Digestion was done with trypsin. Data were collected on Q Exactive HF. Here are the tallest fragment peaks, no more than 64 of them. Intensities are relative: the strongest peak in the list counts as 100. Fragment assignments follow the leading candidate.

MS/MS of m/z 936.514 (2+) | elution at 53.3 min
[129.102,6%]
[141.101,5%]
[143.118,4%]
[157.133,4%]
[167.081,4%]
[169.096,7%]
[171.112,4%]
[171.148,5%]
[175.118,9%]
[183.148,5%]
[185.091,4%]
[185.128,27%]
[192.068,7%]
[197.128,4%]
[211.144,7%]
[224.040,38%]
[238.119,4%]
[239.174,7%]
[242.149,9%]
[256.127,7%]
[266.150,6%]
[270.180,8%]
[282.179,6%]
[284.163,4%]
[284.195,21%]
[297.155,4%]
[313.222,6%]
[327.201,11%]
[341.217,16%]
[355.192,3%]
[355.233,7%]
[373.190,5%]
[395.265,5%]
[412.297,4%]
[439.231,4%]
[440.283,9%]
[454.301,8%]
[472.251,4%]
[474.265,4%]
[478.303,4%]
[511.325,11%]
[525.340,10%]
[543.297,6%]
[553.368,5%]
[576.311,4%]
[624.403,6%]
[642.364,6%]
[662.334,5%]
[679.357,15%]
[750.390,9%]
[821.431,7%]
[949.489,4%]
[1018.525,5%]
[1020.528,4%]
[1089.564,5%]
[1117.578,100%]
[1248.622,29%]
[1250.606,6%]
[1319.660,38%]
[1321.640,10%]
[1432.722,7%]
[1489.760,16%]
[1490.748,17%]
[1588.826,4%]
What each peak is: {"141.101": "PA-CO internal", "143.118": "AV-CO internal", "157.133": "a2", "169.096": "PA internal", "171.112": "AV internal", "175.118": "y1", "185.128": "b2", "242.149": "GIA internal", "270.180": "AVV internal", "284.195": "b3", "297.155": "PAQ internal", "327.201": "AVVG internal", "341.217": "VGIA internal", "373.190": "GIAM internal", "439.231": "PAQAA internal", "440.283": "b5", "553.368": "b6", "624.403": "b7", "662.334": "y5-NH3", "679.357": "y5", "750.390": "y6", "821.431": "y7", "949.489": "y8", "1020.528": "y9", "1117.578": "y10", "1248.622": "y11", "1319.660": "y12", "1432.722": "y13", "1489.760": "y14", "1588.826": "y15"}
Candidate: IAVVGIAMPAQAAPYLMR (0.99)
Formula: C85H142N22O21S2 | Calculated mass: 1871.0161 Da | Share of listed intensity explained: 62% | Bonds covered: 13 of 17 | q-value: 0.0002 | Precursor neutral mass: 1871.013 Da | Stretches of unproven order: I1-A2, P14-M17